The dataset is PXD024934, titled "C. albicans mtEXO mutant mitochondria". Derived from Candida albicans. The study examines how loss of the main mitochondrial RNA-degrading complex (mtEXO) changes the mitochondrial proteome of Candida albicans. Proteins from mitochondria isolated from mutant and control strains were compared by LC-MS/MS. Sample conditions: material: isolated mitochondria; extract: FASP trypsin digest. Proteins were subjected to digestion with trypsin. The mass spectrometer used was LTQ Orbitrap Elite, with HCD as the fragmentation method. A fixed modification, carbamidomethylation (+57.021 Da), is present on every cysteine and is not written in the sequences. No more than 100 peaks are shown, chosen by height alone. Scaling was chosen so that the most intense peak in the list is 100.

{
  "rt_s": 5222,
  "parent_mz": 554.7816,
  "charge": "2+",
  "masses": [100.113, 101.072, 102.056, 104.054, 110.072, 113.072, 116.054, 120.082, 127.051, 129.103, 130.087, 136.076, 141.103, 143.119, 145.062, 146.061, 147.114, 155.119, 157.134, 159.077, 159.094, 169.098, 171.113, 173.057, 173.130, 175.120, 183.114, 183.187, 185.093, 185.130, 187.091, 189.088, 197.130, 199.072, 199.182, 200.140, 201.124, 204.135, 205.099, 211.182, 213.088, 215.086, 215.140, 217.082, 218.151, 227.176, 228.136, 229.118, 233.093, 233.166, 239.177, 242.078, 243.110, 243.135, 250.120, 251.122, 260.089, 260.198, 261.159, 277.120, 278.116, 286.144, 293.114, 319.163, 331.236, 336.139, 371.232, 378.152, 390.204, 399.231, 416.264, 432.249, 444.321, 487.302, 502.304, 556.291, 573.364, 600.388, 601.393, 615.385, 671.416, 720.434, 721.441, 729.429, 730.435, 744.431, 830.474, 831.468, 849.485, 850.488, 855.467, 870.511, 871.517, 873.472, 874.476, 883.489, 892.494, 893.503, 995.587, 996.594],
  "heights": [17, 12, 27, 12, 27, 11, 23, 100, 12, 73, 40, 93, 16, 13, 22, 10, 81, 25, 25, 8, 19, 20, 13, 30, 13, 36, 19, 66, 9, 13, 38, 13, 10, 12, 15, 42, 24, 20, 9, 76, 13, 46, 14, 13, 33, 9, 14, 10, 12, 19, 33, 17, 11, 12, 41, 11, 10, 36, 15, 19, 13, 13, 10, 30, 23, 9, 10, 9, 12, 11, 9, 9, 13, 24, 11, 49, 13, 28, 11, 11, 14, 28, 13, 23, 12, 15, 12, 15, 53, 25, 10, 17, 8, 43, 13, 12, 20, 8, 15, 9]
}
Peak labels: 120.082 [F immonium]; 147.114 [y1]; 129.103 [y1-H2O]; 849.485 [y7]; 200.140 [y2-H2O]; 130.087 [y1-NH3]; 218.151 [y2]; 173.057 [b2]; 720.434 [y6]; 102.056 [E immonium]; 850.488 [y7 isotope]; 201.124 [y2-NH3]; 331.236 [y3]; 145.062 [a2]; 242.078 [b3-H2O]; 831.468 [y7-H2O]; 573.364 [y5]; 444.321 [y4]; 721.441 [y6 isotope]; 390.204 [int FEI]; 260.089 [b3]
Potential peptides:
#1 DGSEFEILAK (prob. 0.99)
Mods: none | Formula: C49H77N11O18 | Calculated monoisotopic mass: 1107.5448 Da | Precursor error: +3.5 ppm | Share of listed intensity explained: 31% | Backbone bonds with an ion: 8 of 9 | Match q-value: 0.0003 | Protein match: Aconitate hydratase, mitochondrial (ACO2, A0A1D8PT27) | Measured neutral mass: 1107.549 Da | Order not shown by the fragments: D1-G2